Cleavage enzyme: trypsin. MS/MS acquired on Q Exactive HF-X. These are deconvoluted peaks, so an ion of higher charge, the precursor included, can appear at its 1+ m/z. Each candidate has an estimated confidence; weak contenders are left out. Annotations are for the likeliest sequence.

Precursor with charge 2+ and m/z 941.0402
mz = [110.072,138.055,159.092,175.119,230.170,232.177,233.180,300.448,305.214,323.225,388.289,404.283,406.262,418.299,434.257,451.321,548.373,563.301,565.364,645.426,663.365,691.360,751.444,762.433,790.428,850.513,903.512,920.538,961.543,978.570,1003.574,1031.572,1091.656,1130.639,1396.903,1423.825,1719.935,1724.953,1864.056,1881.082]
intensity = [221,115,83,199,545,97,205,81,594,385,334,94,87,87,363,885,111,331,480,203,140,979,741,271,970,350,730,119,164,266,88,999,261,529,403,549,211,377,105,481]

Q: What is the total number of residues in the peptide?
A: It has 10 residues.

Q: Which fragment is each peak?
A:
1031.572	b6
691.360	b3
790.428	b4
451.321	y1
751.444	y3
903.512	b5
305.214	intact tag
1130.639	b7
1881.082	parent
565.364	y2
434.257	b1
850.513	y4
563.301	b2
762.433	a4
978.570	y5
1091.656	y6
961.543	y5-NH3
663.365	a3
1003.574	a6
406.262	a1
159.092	imm W

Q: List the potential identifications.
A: [+304.2071]-EEQVIQVWNK[+304.2071]
Match confidence: 0.99

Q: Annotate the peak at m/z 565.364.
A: m/z 565.364 is assigned as y2, that is, the last 2 residues (NK), charge 1+.